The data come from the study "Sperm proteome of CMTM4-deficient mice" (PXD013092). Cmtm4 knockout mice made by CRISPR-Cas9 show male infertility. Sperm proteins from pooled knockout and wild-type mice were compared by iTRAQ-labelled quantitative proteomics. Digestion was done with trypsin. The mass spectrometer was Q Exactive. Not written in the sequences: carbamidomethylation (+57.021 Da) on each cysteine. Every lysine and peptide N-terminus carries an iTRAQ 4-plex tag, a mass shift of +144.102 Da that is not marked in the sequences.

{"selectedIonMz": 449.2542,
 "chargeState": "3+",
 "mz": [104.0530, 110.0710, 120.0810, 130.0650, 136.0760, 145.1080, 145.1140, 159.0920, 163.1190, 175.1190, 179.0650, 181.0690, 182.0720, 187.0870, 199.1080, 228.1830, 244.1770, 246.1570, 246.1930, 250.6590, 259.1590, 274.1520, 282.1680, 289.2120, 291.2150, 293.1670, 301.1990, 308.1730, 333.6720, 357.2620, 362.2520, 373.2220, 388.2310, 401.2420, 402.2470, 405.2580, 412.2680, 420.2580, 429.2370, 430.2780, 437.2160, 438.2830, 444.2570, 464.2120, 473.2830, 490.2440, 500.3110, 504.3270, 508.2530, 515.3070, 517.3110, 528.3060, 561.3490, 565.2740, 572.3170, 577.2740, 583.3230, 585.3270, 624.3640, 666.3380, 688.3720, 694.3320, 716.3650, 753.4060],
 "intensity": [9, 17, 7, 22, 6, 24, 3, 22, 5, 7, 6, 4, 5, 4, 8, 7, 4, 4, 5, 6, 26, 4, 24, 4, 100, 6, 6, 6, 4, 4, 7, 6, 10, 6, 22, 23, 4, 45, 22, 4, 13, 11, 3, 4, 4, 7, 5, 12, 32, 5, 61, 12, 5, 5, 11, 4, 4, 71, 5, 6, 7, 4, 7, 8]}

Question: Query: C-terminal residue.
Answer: K = lysine.

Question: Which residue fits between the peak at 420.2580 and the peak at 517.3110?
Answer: The two peaks differ by 97.0530; this matches proline (P), residue mass 97.0528.

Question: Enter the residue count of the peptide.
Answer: Residues: 9.

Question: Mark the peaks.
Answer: 291.2150 (y1 +K), 420.2580 (y2 +E), 517.3110 (y3 +P), 259.1590 (y3 2+), 282.1680 (b1 +H), 429.2370 (b2 +F), 528.3060 (b3 +V), 585.3270 (b4 +G), 293.1670 (b4 2+), 716.3650 (b5 +M), 402.2470 (y2-H2O), 401.2420 (a2), 500.3110 (a3), 688.3720 (a5), 104.0530 (immonium M), 110.0710 (immonium H), 120.0810 (immonium F), 145.1080 (whole tag)

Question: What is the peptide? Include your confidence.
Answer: HFVGMLPEK (confidence 99%)

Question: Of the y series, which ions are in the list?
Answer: y1, y2 and y3.

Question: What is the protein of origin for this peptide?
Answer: Destrin (Dstn, Q9R0P5), residues 70 to 78.

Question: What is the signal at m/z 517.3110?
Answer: m/z 517.3110, ion y3, the last 3 residues (PEK), charge 1+.

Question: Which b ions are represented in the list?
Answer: b1, b2, b3, b4 and b5.